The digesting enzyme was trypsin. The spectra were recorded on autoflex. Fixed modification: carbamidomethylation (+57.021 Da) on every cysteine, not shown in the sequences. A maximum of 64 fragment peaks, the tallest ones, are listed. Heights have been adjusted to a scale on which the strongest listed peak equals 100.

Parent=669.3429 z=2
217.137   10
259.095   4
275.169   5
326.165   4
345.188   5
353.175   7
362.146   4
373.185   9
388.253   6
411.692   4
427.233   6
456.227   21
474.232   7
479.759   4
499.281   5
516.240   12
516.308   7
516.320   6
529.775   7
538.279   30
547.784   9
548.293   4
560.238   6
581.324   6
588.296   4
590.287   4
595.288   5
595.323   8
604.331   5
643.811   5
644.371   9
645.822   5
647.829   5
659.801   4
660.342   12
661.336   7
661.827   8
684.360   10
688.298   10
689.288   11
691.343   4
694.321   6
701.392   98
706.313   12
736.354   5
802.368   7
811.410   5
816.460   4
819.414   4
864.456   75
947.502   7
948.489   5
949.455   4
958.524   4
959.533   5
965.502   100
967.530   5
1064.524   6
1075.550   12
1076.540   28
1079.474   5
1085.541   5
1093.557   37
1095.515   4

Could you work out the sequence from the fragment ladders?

Precursor at m/z 669.3429 and 2+, hence neutral mass 1336.671 Da.

In the y series, reading runs from the C-terminus and begins at water plus a proton (19.018):
y2 275.169: +256.151 = tentatively K + Q, order unknown
y3 388.253: +113.084 = L/I
y4 516.308: +128.055 = Q
y5 644.371: +128.063 = Q
y6 701.392: +57.021 = G
y7 864.456: +163.064 = Y
y8 965.502: +101.046 = T
y9 1093.557: +128.055 = Q
Remainder from the last y ion to MH+: 244.12 = tentatively F + P, or L/I + M, order unknown

The b ladder begins at 1.007 (a proton) and is read from the N-terminus:
b ion 373.185: +372.178 = a gap consistent with W + W
b ion 474.232: +101.047 = T
b ion 694.321: +220.089 = tentatively G + Y, order unknown

Partial sequence: [244.12]QTYGQQL[256.151]. Mass does not tell L from I, so L stands for either.

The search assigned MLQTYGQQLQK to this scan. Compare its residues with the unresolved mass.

244.12: ML, 244.125 by calculation
256.151: QK, 256.154 by calculation
The whole peptide comes to 1336.681 Da, against 1336.671 measured.

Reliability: 0.99
Ions assigned:
  217.137 a2
  275.169 y2
  345.188 a3
  373.185 b3
  388.253 y3
  456.227 b4-H2O
  474.232 b4
  499.281 y4-NH3
  516.308 y4
  538.279 y9-H2O^2
  595.323 y10-NH3^2
  644.371 y5
  660.342 parent-H2O^2
  684.360 y6-NH3
  694.321 b6
  701.392 y6
  864.456 y7
  947.502 y8-H2O
  948.489 y8-NH3
  965.502 y8
  1075.550 y9-H2O
  1076.540 y9-NH3
  1093.557 y9